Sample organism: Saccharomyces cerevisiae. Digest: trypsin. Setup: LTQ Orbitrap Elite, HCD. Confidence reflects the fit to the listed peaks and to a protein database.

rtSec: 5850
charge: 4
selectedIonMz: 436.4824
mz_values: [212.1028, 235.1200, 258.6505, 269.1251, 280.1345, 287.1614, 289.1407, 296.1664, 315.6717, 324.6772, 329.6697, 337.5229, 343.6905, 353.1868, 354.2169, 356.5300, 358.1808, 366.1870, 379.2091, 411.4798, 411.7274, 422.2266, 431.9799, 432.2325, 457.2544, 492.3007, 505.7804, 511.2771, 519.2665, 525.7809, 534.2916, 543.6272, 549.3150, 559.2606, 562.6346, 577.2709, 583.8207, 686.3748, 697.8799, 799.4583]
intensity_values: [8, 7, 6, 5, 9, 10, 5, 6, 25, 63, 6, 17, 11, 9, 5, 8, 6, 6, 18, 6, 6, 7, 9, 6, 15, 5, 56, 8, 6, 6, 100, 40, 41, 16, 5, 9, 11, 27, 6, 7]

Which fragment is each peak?
379.2091: y3 +FGR
549.3150: y5 +GI
686.3748: y6 +H
343.6905: y6++
799.4583: y7 +L
457.2544: y8++ +N
505.7804: y9++ +P
337.5229: y9+++
534.2916: y10++ +G
356.5300: y10+++
583.8207: y11++ +V
697.8799: y12++ +K(+100.02)
511.2771: y13+++ +H
543.6272: y14+++ +P
562.6346: y15+++ +G
422.2266: y15++++
212.1028: b3 +GGP
577.2709: b5 +HK(+100.02)
289.1407: b5++
353.1868: b10+++
525.7809: y10-NH3++
559.2606: b5-H2O
280.1345: b5-H2O++
329.6697: b6-H2O++
358.1808: b7-H2O++
431.9799: p-H2O++++
235.1200: int(PH)
269.1251: int(GPN)
519.2665: int(PNLHG)
432.2325: p-H2O++++ iso1

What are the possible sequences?
GGPHK(+100.02)VGPNLHGIFGR 99%